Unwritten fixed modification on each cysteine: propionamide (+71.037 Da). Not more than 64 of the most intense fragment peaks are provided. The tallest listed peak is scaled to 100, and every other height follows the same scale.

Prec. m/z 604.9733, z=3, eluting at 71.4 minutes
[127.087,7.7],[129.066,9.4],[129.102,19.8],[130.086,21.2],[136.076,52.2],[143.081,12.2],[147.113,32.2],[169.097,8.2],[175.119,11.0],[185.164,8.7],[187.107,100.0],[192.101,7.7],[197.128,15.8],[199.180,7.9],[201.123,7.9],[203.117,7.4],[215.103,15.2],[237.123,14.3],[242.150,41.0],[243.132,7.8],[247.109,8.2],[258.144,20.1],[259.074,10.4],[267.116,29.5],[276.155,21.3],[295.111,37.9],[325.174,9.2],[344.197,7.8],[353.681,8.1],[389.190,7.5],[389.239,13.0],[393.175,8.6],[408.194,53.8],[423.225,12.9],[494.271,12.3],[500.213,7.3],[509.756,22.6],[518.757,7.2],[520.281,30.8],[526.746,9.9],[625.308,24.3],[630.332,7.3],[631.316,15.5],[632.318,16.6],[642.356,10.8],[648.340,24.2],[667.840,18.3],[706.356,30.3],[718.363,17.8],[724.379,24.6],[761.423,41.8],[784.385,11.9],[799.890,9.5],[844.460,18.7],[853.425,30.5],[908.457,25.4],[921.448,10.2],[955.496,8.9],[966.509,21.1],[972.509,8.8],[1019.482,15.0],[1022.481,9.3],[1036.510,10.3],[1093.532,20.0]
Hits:
1. M(ox)FLLQGAQM(ox)LQMLEK: secure, 99%
Molecular formula: C79H133N19O23S3 | Monoisotopic mass: 1811.8984 Da | Error: -0.2 ppm | Backbone bonds with an ion: 11 of 14 | Observed mass: 1811.898 Da | Residues whose order the peaks leave open: M1-F2, L4-G6
Marked peaks: 147.113 y1, 276.155 y2, 389.239 y3, 520.281 y4, 648.340 y5, 761.423 y6, 908.457 y7, 1036.510 y8, 518.757 y8++, 295.111 b2, 408.194 b3, 706.356 b6, 129.102 y1-H2O, 130.086 y1-NH3, 258.144 y2-H2O, 630.332 y5-H2O, 844.460 y7-CH4SO, 1019.482 y8-NH3, 509.756 y8-H2O++, 344.197 b3-CH4SO, 642.356 b6-CH4SO, 267.116 a2, 129.066 GA internal, 242.150 LQ internal, 243.132 LE internal
Further peaks fit a co-eluting peptide: DVYTAGIATHFVDFEK [z=3] - 215.103 b2, 423.225 y3, 784.385 y6, 921.448 y7, 1093.532 y9

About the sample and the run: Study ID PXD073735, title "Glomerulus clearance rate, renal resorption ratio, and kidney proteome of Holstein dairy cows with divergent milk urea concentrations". The sample under study is from Bos taurus. The sample: strain: German Holstein; material: kidney cortex and medulla; medium: total mixed ration, 15% crude protein. The digestion used trypsin. Recorded on Q Exactive HF.